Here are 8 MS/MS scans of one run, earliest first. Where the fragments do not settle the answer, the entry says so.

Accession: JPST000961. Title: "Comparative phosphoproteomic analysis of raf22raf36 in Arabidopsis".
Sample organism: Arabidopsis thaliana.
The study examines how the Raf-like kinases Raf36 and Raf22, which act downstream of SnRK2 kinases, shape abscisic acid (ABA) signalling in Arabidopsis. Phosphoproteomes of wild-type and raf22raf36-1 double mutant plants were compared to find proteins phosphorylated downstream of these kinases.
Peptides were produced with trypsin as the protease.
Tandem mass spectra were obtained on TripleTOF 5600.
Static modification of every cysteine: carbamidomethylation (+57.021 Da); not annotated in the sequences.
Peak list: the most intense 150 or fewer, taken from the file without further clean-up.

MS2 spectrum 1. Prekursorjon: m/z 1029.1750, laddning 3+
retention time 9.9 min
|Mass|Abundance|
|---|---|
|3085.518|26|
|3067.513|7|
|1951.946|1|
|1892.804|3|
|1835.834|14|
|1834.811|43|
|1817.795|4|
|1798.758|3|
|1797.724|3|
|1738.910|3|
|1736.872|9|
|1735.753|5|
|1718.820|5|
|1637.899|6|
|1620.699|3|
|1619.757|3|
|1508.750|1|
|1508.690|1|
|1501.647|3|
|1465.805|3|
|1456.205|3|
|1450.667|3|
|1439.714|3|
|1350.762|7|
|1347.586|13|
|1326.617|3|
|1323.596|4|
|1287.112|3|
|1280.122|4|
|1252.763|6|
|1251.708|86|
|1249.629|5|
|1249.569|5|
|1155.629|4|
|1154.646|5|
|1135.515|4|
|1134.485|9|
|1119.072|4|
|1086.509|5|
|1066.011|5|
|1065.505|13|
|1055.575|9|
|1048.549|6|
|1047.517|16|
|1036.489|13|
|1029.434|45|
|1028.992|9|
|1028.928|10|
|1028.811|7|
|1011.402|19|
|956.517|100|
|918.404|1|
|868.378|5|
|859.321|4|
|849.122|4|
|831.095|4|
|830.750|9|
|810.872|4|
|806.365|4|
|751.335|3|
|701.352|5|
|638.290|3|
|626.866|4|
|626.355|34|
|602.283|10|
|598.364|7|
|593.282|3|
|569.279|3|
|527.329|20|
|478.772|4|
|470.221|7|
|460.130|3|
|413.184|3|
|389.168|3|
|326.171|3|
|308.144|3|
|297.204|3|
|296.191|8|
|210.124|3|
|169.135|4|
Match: DLS[Phospho]PPSTADAVNVTATDVPVVPSSSAPGVVR, tentative, 60% or DLSPPS[Phospho]TADAVNVTATDVPVVPSSSAPGVVR, speculative, 20% or DLSPPST[Phospho]ADAVNVTATDVPVVPSSSAPGVVR, speculative, 10%
Same sequence; the site is what is uncertain.
Peak identities, assuming the first: 527.329 y5, 598.364 y6, 956.517 y10, 478.772 y10++, 1055.575 y11, 1154.646 y12, 1251.708 y13, 626.355 y13++, 1350.762 y14, 1465.805 y15, 1637.899 y17, 1738.910 y18, 1119.072 y23++, 1134.485 b11, 1347.586 b13, 1620.699 b16, 1735.753 b17, 1834.811 b18, 751.335 b8-H3PO4, 1036.489 b11-H3PO4, 1249.629 b13-H3PO4, 1501.647 b15-H2O, 1736.872 b18-H3PO4, 1817.795 b18-NH3, 3085.518 p, 389.168 int TATD, 626.866 y13++ iso1, 1835.834 b18 iso1

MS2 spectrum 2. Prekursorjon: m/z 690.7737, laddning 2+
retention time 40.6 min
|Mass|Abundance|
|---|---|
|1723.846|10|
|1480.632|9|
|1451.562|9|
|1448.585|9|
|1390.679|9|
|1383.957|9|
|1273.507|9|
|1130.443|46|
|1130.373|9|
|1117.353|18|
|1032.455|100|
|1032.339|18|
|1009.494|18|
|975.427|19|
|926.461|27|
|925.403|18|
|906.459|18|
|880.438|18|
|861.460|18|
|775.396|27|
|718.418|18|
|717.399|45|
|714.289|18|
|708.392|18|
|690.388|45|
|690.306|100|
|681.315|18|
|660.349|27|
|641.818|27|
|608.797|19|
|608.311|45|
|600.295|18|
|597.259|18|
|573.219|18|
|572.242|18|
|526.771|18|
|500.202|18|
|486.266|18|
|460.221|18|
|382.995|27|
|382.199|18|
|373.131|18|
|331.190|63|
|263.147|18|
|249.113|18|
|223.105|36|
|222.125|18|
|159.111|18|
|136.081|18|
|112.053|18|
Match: SYGS[Phospho]MDSLEPSK, firm, 98%
Calculated mass: 1379.5316 Da
Precursor mass error: +0.9 ppm
Peak identities: 331.190 y3, 660.349 y6, 775.396 y7, 906.459 y8, 1130.443 y10, 975.427 y9-H3PO4, 1032.455 y10-H3PO4, 1032.339 b9-H2O, 223.105 a2

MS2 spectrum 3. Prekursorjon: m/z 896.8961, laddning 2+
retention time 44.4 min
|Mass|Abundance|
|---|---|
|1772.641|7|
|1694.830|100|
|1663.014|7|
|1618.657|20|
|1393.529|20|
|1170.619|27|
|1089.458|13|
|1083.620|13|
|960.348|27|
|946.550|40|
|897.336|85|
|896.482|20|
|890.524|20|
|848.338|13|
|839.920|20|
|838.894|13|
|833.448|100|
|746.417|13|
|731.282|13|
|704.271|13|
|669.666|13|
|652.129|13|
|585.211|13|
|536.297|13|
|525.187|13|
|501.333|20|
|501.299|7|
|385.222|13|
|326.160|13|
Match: [Gln->pyro-Glu]-QDS[Phospho]TQSHISSASVNLR, tentative, 60% or [Gln->pyro-Glu]-QDST[Phospho]QSHISSASVNLR, speculative, 25%
Same sequence; the site is what is uncertain.
Peak identities, assuming the first: 501.299 y4, 746.417 y7, 833.448 y8, 946.550 y9, 1083.620 y10, 1170.619 y11, 960.348 b8, 1618.657 b15, 385.222 y3-NH3, 525.187 b5-H3PO4

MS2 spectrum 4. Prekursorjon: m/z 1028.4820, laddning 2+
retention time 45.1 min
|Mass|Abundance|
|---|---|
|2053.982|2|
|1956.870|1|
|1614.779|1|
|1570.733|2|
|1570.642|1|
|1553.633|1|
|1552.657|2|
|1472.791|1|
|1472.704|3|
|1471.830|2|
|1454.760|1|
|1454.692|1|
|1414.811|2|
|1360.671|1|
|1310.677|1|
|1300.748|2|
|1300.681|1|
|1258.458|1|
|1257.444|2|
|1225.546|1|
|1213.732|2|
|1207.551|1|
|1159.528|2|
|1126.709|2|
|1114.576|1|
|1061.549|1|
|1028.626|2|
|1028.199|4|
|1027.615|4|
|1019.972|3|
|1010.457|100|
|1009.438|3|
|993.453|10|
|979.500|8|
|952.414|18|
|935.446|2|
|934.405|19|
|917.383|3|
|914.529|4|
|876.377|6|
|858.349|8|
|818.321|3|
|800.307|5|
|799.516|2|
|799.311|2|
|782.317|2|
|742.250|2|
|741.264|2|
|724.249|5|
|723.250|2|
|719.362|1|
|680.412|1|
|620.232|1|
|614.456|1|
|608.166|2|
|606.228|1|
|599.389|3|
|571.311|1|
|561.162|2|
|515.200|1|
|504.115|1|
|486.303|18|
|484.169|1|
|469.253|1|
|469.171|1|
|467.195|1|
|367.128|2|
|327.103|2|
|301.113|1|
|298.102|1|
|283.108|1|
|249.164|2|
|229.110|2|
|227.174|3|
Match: S[Phospho]SGSGEGNSSVLDSIIPLTR, tentative, 55% or SSGS[Phospho]GEGNSSVLDSIIPLTR, speculative, 30% or SS[Phospho]GSGEGNSSVLDSIIPLTR, speculative, 10%
Same sequence; the site is what is uncertain.
Peak identities, assuming the first: 486.303 y4, 599.389 y5, 799.516 y7, 914.529 y8, 1126.709 y10, 1213.732 y11, 1300.748 y12, 1414.811 y13, 1471.830 y14, 1257.444 b13, 1570.642 b16, 1454.760 y14-NH3, 301.113 b4-H3PO4, 1159.528 b13-H3PO4, 1472.704 b16-H3PO4, 1552.657 b16-H2O, 1553.633 b16-NH3, 979.500 p-H3PO4++, 1019.972 p-NH3++, 1258.458 b13 iso1

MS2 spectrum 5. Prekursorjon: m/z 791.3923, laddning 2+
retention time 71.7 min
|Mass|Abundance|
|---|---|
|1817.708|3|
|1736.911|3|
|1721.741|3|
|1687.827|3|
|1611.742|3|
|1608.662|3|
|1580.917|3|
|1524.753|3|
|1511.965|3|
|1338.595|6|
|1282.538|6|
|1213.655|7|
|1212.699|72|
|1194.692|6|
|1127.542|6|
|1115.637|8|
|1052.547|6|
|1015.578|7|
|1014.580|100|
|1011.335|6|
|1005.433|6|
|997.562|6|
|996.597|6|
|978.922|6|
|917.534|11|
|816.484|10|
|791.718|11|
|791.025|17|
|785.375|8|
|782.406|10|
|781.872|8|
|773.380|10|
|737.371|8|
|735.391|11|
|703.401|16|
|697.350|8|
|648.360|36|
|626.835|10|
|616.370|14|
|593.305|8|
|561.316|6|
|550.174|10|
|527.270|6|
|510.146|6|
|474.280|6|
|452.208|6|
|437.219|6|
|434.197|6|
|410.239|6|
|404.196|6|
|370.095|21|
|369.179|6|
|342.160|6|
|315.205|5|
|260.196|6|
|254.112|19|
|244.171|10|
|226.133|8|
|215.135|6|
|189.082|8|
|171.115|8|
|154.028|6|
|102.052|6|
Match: STT[Phospho]PTPTLSGLTTPK, good, 95%
Calculated mass: 1580.7699 Da
Precursor mass error: +0.1 ppm
Peak identities: 244.171 y2, 616.370 y6, 703.401 y7, 816.484 y8, 917.534 y9, 1014.580 y10, 1115.637 y11, 1212.699 y12, 697.350 y13++, 189.082 b2, 370.095 b3, 1338.595 b13, 996.597 y10-H2O, 997.562 y10-NH3, 1194.692 y12-H2O, 648.360 y13-H3PO4++, 369.179 b4-H3PO4, 550.174 b5-H2O, 1005.433 b10-H2O, 782.406 p-H2O++, 171.115 int GL, 215.135 int TL, 1015.578 y10 iso1

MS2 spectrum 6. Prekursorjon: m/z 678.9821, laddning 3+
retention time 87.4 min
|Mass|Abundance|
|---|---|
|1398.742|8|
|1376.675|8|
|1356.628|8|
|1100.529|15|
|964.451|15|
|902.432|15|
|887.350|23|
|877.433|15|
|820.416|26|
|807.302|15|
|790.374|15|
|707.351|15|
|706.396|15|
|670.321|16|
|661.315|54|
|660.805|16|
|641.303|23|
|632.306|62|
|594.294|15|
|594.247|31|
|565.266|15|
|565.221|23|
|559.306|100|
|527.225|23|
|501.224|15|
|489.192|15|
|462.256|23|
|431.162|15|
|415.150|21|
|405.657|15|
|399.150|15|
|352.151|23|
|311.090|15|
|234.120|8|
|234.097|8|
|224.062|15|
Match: S[Phospho]YTNLLDLASGNFPVMGR, tentative, 55% or SY[Phospho]TNLLDLASGNFPVMGR, speculative, 25% or SYT[Phospho]NLLDLASGNFPVMGR, speculative, 20%
Same sequence; the site is what is uncertain.
Peak identities, assuming the first: 462.256 y4, 559.306 y5, 706.396 y6, 820.416 y7, 877.433 y8, 964.451 y9, 632.306 y12++, 1376.675 y13, 887.350 b7, 902.432 b8-H3PO4

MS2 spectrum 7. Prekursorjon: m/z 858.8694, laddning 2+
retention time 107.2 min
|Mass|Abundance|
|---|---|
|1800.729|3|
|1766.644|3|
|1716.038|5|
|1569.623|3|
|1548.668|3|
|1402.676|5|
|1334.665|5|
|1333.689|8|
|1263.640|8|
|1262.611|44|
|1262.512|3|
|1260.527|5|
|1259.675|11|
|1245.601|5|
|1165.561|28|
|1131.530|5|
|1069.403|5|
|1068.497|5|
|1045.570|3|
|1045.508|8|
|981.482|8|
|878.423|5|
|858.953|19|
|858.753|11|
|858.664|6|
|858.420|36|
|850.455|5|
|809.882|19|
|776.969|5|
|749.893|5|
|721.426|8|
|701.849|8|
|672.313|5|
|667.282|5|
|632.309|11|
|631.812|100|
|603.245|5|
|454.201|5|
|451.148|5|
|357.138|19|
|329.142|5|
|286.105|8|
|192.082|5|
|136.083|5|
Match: SES[Phospho]APPSMEGSFAALR, tentative, 50% or S[Phospho]ESAPPSMEGSFAALR, tentative, 45%
Same sequence; the site is what is uncertain.
Peak identities, assuming the first: 721.426 y7, 850.455 y8, 981.482 y9, 1068.497 y10, 1165.561 y11, 1262.611 y12, 631.812 y12++, 1333.689 y13, 1245.601 y12-NH3, 1402.676 y14-H3PO4, 701.849 y14-H3PO4++, 286.105 b3-H3PO4, 357.138 b4-H3PO4, 454.201 b5-H3PO4, 1260.527 b13-H3PO4, 809.882 p-H3PO4++, 632.309 y12++ iso1

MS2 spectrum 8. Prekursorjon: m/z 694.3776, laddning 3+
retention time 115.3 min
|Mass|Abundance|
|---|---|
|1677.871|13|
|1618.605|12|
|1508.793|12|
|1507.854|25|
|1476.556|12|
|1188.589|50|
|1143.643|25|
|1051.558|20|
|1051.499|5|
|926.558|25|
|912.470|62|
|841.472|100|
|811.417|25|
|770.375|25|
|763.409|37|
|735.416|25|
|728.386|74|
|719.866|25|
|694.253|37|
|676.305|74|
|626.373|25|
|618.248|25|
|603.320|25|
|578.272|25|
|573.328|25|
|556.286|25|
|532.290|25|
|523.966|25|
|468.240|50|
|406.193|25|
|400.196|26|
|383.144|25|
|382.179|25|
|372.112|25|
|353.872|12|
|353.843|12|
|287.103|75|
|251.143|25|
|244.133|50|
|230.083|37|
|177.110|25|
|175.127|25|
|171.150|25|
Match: DNGLLLHIHRAMHAVIDR, good, 90%
Calculated mass: 2080.1112 Da
Precursor mass error: -0.1 ppm
Peak identities: 573.328 y5, 912.470 y8, 603.320 y10++, 728.386 y12++, 841.472 y14++, 926.558 y16++, 230.083 b2, 287.103 b3, 400.196 b4, 626.373 b6, 763.409 b7, 1508.793 b13, 1051.558 y9-NH3, 1188.589 y10-NH3, 719.866 y12-NH3++, 382.179 b4-H2O, 383.144 b4-NH3, 735.416 a7